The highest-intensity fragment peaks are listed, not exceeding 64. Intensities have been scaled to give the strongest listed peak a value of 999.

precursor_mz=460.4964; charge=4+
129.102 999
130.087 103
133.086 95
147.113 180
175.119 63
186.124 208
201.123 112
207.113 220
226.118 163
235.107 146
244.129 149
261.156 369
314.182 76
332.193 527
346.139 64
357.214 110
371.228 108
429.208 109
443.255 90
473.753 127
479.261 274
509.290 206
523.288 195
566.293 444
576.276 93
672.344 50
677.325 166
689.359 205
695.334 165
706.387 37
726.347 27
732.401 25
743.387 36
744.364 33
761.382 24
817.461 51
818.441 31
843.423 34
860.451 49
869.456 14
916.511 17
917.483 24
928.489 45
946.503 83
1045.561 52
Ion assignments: y1 +K 147.113, y2 +N 261.156, y3 +A 332.193, y4 +F 479.261, y5 +S 566.293, y6 +E 695.334, b2 +GK 186.124, b3 +Q 314.182, b4 +D 429.208, b5 +F 576.276, b6 +L 689.359, b7 +K 817.461, b8 +E 946.503, b8++ 473.753, b9 +V 1045.561, b9++ 523.288, y1-H2O 129.102, y1-NH3 130.087, y2-NH3 244.129, y6-H2O 677.325, b8-H2O 928.489, internal SF-CO 207.113, internal SF 235.107, internal KEV 357.214, internal LKE 371.228
Putative IDs:
* GKQDFLKEVVESFANK | 99%
Molecular formula: C83H131N21O26; Backbone bonds with an ion: 14 of 15; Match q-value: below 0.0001; From protein: E3 SUMO-protein ligase RanBP2 (Ranbp2, Q9ERU9); Protein positions: 364-379; Taxon: Mus musculus; Observed mass: 1837.956 Da

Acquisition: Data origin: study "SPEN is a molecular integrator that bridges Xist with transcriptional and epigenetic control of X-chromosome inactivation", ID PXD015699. Sample species: Mus musculus. The sample: material: nuclear extract; extract: GFP-trap immunoprecipitate. The digest was prepared with trypsin. Run on Q Exactive HF-X, fragmented with HCD.